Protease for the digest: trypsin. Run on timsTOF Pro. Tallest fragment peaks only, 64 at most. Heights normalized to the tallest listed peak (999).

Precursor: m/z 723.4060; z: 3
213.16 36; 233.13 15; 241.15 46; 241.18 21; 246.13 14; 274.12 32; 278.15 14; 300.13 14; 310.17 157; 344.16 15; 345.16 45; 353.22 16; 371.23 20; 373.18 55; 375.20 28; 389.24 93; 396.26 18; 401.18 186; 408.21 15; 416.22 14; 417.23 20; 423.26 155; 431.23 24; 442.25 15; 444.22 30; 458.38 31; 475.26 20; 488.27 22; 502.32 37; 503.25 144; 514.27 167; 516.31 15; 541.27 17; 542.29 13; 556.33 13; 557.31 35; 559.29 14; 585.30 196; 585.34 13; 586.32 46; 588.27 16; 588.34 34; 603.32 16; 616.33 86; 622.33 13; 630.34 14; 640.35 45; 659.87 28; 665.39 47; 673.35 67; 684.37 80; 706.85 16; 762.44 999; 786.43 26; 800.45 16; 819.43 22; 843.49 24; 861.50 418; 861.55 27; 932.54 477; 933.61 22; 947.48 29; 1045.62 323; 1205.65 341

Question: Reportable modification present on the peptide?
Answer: Yes, record carbamidomethylation on C10.

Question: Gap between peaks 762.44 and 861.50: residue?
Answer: Spacing 99.06 -> valine (V), residue mass 99.07.

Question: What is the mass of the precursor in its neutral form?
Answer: That works out to 2167.196 Da: (m/z − 1.00728) × 3.

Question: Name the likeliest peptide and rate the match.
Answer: APAPFHKTLC(+57.02)LAVPYIEIK
Confidence: 99%
Alternatives: none

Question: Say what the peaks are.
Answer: 246.13 is internal-LC(+57.02)-CO; 274.12 is internal-LC(+57.02); 345.16 is internal-C(+57.02)LA; 371.23 is y3-H2O; 389.24 is y3; 444.22 is internal-C(+57.02)LAV; 502.32 is y4; 503.25 is internal-PYIE; 616.33 is internal-PYIEI; 659.87 is y11(2+); 665.39 is y5; 762.44 is y6; 843.49 is y7-H2O; 861.50 is y7; 932.54 is y8; 1045.62 is y9; 1205.65 is y10

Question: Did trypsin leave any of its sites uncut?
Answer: Uncut after K7; total 1.